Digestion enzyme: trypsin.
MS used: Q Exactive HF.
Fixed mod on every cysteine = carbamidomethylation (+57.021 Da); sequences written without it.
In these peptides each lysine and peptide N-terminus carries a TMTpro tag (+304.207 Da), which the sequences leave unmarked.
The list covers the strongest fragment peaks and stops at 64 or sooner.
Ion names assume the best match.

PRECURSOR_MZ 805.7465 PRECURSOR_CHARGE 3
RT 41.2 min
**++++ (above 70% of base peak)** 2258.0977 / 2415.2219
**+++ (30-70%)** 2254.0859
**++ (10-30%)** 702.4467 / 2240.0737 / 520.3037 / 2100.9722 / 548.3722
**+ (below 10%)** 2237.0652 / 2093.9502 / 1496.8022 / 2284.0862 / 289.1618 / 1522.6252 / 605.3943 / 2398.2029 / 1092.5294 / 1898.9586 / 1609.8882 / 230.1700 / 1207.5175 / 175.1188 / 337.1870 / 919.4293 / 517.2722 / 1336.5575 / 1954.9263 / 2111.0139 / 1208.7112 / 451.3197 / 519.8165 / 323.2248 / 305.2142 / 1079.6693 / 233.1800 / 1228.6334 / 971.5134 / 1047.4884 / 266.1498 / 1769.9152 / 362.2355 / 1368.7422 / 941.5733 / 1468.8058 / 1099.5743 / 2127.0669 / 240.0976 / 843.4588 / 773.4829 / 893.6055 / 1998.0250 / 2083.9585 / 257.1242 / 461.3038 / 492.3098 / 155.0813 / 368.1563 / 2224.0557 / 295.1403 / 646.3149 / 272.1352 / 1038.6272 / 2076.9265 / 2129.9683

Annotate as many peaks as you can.
* 175.1188 = y1 +R
* 289.1618 = y2 +N
* 517.2722 = y4 +VE
* 646.3149 = y5 +E
* 919.4293 = y7 +LC
* 1047.4884 = y8 +Q
* 1207.5175 = y9 +C
* 1336.5575 = y10 +E
* 1522.6252 = y12 +GE
* 1954.9263 = y13 +K
* 362.2355 = b1 +G
* 461.3038 = b2 +V
* 893.6055 = b3 +K
* 1079.6693 = b5 +GE
* 1208.7112 = b6 +E
* 1368.7422 = b7 +C
* 1496.8022 = b8 +Q
* 1609.8882 = b9 +L
* 1769.9152 = b10 +C
* 1898.9586 = b11 +E
* 1998.0250 = b12 +V
* 2127.0669 = b13 +E
* 272.1352 = y2-NH3
* 1468.8058 = a8
* 2415.2219 = p
* 305.2142 = intact tag

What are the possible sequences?
1) GVKGEECQLCEVENR | 0.99

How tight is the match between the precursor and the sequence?
The deviation from the calculated m/z of 805.7466 is -0.1 ppm.

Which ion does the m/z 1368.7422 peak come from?
That's b7 at m/z 1368.7422, in other words the first 7 residues (GVKGEEC), charge 1+.

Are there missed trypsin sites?
1; cleavage was missed after K3.

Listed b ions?
b1, b2, b3, b5, b6, b7, b8, b9, b10, b11, b12 and b13.